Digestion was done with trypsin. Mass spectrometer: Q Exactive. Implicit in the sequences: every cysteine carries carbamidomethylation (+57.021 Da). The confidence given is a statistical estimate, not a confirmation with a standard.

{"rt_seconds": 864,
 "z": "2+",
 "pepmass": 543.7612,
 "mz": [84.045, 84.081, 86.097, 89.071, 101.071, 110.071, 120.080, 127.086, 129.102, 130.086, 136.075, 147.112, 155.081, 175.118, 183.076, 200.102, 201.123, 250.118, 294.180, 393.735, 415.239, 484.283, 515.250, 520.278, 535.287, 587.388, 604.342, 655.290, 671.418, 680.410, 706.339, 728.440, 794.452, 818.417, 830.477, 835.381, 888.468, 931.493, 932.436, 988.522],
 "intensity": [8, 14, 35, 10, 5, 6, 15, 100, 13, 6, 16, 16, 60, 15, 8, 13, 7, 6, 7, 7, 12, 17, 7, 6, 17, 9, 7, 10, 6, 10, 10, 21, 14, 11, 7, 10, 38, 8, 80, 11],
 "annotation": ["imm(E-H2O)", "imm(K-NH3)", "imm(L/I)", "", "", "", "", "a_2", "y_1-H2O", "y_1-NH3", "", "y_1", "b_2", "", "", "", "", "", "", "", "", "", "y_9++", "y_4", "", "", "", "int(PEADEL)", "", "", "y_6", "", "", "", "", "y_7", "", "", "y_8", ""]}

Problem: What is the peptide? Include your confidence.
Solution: GPPEADELMK (secure, 99%)

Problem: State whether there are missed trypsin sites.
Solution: Missed sites: 0.

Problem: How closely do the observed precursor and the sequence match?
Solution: The deviation from the calculated m/z of 543.7604 is +1.4 ppm.